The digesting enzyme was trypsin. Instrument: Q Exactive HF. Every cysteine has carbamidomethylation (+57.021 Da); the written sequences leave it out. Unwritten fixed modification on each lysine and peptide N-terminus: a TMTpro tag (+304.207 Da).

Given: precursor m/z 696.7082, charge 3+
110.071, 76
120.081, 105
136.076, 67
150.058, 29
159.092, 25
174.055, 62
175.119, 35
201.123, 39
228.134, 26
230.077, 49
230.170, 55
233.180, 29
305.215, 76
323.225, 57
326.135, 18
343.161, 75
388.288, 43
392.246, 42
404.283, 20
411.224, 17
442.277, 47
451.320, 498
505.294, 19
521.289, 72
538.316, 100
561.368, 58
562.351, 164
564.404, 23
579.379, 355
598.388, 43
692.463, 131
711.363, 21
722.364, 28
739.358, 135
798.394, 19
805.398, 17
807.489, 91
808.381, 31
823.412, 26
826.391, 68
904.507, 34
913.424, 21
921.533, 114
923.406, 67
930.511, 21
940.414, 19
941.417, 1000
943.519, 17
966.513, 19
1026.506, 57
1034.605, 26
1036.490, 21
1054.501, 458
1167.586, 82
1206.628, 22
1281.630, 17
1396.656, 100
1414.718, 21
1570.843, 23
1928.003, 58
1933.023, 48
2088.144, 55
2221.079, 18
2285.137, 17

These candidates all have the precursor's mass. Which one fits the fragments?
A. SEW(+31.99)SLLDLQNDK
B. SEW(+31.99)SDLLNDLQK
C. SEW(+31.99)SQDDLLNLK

The answer is SEW(+31.99)SDLLNDLQK, option B. Match counts for b and y ions: 7 for A, 14 for B and 6 for C.

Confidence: 90%
Fragment annotation: y(1) = 451.320 | y(2) = 579.379 | y(3) = 692.463 | y(4) = 807.489 | y(5) = 921.533 | b(1) = 392.246 | b(2) = 521.289 | b(3) = 739.358 | b(4) = 826.391 | b(5) = 941.417 | b(6) = 1054.501 | b(7) = 1167.586 | b(8) = 1281.630 | b(9) = 1396.656 | y(2)-H2O = 561.368 | y(2)-NH3 = 562.351 | y(5)-NH3 = 904.507 | b(4)-H2O = 808.381 | b(5)-H2O = 923.406 | b(6)-H2O = 1036.490 | a(3) = 711.363 | a(4) = 798.394 | a(5) = 913.424 | a(6) = 1026.506 | int LN = 228.134 | int ND = 230.077 | int LND = 343.161 | imm(W) = 159.092 | whole tag = 305.215